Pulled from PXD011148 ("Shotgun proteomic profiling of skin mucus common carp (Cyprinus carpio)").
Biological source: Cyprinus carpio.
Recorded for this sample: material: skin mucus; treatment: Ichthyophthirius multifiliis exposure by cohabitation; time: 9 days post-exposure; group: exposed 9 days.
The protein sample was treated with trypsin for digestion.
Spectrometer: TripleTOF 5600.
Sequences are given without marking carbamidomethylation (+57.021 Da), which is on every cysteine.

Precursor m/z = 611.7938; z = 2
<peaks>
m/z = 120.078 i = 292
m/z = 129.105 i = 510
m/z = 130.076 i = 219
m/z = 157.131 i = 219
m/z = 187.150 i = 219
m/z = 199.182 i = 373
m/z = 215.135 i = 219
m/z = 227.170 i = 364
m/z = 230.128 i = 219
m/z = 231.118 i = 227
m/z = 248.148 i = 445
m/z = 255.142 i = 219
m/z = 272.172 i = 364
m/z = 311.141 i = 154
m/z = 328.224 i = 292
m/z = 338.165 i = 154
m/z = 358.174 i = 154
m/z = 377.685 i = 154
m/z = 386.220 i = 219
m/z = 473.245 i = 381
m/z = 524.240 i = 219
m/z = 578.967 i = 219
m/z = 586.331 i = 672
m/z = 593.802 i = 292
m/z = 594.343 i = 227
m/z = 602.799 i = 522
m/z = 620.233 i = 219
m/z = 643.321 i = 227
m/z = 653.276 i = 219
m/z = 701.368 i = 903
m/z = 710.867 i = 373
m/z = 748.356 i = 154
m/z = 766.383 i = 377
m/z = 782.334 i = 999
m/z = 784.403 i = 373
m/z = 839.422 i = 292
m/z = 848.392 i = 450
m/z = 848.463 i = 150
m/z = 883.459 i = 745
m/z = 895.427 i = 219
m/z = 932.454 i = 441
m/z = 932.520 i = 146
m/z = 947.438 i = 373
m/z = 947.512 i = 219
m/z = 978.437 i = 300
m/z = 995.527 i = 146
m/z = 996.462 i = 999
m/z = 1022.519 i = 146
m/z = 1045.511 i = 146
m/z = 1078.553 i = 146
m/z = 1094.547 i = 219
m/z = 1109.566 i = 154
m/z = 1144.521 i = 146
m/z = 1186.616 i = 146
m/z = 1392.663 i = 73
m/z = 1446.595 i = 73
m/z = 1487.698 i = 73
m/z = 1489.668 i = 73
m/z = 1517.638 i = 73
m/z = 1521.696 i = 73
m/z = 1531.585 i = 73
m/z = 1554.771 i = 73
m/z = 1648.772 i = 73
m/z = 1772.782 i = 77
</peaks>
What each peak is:
120.078  immonium F
255.142  y2-NH3
272.172  y2
358.174  b3-NH3
386.220  y3
473.245  y4
586.331  y5
602.799  precursor-H2O++
620.233  b5-NH3
701.368  y6
848.392  y7
883.459  y8-CH4SO
1094.547  y9
Match: QFVM[+15.9949]DLSNPR
How sure: firm
Also possible: none close
Mods: oxidation on M4; Elemental formula: C52H83N15O17S; Precursor error: -6.7 ppm; Share of listed intensity explained: 30%; Cleavages seen: 7 of 9; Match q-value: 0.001; Observed mass: 1221.573 Da; Order not shown by the fragments: F2-V3, P9-R10